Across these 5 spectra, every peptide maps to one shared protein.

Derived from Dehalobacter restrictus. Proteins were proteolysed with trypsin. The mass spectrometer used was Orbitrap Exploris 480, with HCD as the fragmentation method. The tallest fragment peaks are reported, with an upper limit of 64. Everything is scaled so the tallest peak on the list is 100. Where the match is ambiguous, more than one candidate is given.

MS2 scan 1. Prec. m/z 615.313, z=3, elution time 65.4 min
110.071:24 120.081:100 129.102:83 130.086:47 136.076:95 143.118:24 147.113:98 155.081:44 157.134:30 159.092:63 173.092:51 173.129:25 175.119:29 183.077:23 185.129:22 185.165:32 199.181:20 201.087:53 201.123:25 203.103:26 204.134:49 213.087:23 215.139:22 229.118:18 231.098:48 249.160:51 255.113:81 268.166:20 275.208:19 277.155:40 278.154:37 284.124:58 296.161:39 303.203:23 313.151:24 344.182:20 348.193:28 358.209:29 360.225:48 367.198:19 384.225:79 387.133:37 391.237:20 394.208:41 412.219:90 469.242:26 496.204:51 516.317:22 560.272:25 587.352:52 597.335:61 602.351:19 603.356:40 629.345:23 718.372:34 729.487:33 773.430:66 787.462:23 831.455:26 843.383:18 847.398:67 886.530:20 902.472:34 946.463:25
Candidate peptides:
- LYAPDPADVEWANGVVK	near certain, 99%
Ions assigned: 129.102 -> y1-H2O, 130.086 -> y1-NH3, 136.076 -> imm. Y, 147.113 -> y1, 159.092 -> imm. W, 173.129 -> y3²⁺, 249.160 -> a2, 277.155 -> b2, 284.124 -> int APD, 348.193 -> b3, 496.204 -> int PDPAD, 516.317 -> y5, 560.272 -> b5, 587.352 -> y6, 773.430 -> y7, 843.383 -> b8, 902.472 -> y8

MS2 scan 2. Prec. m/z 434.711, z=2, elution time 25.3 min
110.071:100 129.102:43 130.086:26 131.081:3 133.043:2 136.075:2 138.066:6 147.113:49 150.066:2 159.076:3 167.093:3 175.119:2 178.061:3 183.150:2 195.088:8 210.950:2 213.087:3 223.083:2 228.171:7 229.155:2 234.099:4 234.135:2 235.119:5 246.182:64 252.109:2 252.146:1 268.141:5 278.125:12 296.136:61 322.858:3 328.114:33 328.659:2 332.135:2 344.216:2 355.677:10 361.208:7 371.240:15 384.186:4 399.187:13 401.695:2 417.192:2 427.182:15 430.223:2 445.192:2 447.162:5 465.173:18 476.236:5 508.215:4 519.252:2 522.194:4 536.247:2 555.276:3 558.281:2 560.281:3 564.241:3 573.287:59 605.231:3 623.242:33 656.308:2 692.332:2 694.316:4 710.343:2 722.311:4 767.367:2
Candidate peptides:
- TGHPDDVK	near certain, 99%
Ions assigned: 110.071 -> imm. H, 129.102 -> y1-H2O, 130.086 -> y1-NH3, 131.081 -> a2, 147.113 -> y1, 159.076 -> b2, 167.093 -> int GH-CO, 195.088 -> int GH, 213.087 -> int PD, 228.171 -> y2-H2O, 229.155 -> y2-NH3, 235.119 -> int HP, 246.182 -> y2, 268.141 -> a3, 278.125 -> b3-H2O, 296.136 -> b3, 328.114 -> int PDD, 355.677 -> y6²⁺, 361.208 -> y3, 384.186 -> y7²⁺, 427.182 -> int PDDV, 465.173 -> int HPDD, 476.236 -> y4, 508.215 -> b5, 555.276 -> y5-H2O, 573.287 -> y5, 605.231 -> b6-H2O, 623.242 -> b6, 692.332 -> y6-H2O, 694.316 -> a7, 710.343 -> y6, 722.311 -> b7, 767.367 -> y7

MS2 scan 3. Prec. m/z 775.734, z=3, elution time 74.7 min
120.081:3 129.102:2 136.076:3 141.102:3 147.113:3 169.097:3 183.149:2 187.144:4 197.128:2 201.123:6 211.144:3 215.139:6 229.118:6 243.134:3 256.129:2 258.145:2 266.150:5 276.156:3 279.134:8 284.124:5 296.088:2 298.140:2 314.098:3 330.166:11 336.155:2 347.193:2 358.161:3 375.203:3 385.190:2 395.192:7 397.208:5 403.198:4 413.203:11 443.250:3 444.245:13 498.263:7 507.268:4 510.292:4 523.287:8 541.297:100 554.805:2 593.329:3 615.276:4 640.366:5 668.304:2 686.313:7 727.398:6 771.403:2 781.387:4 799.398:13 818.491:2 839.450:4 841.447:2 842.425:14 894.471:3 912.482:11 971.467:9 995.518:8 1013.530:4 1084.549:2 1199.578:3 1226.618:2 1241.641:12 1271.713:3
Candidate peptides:
- APSFPADIITLDLEDSVPPAEK	near certain, 99%
Ions assigned: 120.081 -> imm. F, 129.102 -> y1-H2O, 141.102 -> a2, 147.113 -> y1, 169.097 -> b2, 187.144 -> int IT-CO, 197.128 -> int VP, 201.123 -> int DI-CO, 215.139 -> int IT, 229.118 -> int DI, 243.134 -> int LE, 256.129 -> b3, 258.145 -> y2-H2O, 266.150 -> int PPA, 276.156 -> y2, 284.124 -> int PAD, 298.140 -> int PAE, 330.166 -> y3-NH3, 347.193 -> y3, 358.161 -> int DLE, 375.203 -> a4, 385.190 -> b4-H2O, 395.192 -> int PPAE, 397.208 -> int PADI, 403.198 -> b4, 413.203 -> y8-NH3²⁺, 443.250 -> int DIIT, 444.245 -> y4, 510.292 -> int PADII, 523.287 -> y5-H2O, 541.297 -> y5, 615.276 -> int PSFPAD, 640.366 -> y6, 668.304 -> b7-H2O, 686.313 -> b7, 727.398 -> y7, 771.403 -> a8, 781.387 -> b8-H2O, 799.398 -> b8, 842.425 -> y8, 894.471 -> b9-H2O, 912.482 -> b9, 971.467 -> y9, 995.518 -> b10-H2O, 1013.530 -> b10, 1084.549 -> y10, 1199.578 -> y11, 1241.641 -> b12

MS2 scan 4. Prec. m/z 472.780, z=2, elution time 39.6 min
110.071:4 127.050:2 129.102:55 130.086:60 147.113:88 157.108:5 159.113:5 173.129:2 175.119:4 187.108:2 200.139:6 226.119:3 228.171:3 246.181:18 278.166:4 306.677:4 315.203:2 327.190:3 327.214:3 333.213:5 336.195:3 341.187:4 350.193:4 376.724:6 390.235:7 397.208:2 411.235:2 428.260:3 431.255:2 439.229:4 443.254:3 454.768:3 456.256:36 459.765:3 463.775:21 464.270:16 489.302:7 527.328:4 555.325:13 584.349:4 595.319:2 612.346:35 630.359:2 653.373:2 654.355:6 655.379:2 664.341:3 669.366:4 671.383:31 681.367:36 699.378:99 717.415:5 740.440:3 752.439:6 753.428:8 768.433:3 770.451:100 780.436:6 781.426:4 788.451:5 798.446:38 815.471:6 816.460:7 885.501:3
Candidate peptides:
- RGLEVGSVK	near certain, 99%
Ions assigned: 129.102 -> y1-H2O, 130.086 -> y1-NH3, 147.113 -> y1, 187.108 -> y4-NH3²⁺, 228.171 -> y2-H2O, 246.181 -> y2, 278.166 -> b5²⁺, 306.677 -> b6²⁺, 315.203 -> y3-H2O, 327.214 -> b3, 333.213 -> y3, 341.187 -> b7-H2O²⁺, 350.193 -> b7²⁺, 390.235 -> y4, 428.260 -> a4, 439.229 -> b4-NH3, 456.256 -> b4, 463.775 -> prec-H2O²⁺, 464.270 -> prec-NH3²⁺, 489.302 -> y5, 527.328 -> a5, 555.325 -> b5, 584.349 -> a6, 595.319 -> b6-NH3, 612.346 -> b6, 671.383 -> a7, 681.367 -> b7-H2O, 699.378 -> b7, 770.451 -> a8, 780.436 -> b8-H2O, 781.426 -> b8-NH3, 788.451 -> y8, 798.446 -> b8

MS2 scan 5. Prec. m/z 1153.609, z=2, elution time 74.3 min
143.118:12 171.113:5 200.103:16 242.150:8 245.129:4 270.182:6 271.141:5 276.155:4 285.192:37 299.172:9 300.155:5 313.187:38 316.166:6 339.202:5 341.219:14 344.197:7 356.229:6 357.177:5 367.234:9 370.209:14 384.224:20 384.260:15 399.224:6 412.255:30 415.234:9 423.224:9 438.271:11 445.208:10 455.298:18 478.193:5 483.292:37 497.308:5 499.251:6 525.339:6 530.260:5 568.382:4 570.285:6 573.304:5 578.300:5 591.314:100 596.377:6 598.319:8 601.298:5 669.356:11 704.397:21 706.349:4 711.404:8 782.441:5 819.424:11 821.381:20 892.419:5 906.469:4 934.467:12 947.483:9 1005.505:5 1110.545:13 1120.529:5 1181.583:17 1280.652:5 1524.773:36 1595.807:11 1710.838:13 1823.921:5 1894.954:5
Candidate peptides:
- AAGIVAIDAPFVAYQDIPAFEK	near certain, 99%
Ions assigned: 143.118 -> int GI-CO, 171.113 -> int GI, 200.103 -> b3, 242.150 -> int AGI, 245.129 -> int PF, 270.182 -> int GIV, 276.155 -> y2, 285.192 -> a4, 300.155 -> int AID, 313.187 -> b4, 316.166 -> int APF, 341.219 -> int AGIV, 344.197 -> int PFV, 357.177 -> int QDI, 384.260 -> a5, 399.224 -> int VAID, 412.255 -> b5, 415.234 -> int APFV, 423.224 -> y3, 445.208 -> int PAFE, 455.298 -> a6, 478.193 -> int AYQD, 483.292 -> b6, 568.382 -> a7, 573.304 -> y5-H2O, 578.300 -> int PFVAY, 591.314 -> y5, 596.377 -> b7, 704.397 -> y6, 711.404 -> b8, 782.441 -> b9, 819.424 -> y7, 947.483 -> y8, 1110.545 -> y9, 1181.583 -> y10, 1280.652 -> y11, 1524.773 -> y13, 1595.807 -> y14, 1710.838 -> y15, 1823.921 -> y16, 1894.954 -> y17

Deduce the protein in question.
CoA ester lyase (GQ588_06385, A0A857DIJ0).

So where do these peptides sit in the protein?
APSFPADIITLDLEDSVPPAEK (21-42), TGHPDDVK (95-102), RGLEVGSVK (115-123), AAGIVAIDAPFVAYQDIPAFEK (185-206), LYAPDPADVEWANGVVK (233-249).

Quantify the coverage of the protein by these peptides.
The sequence coverage is 78 of 293 residues, equal to 27%.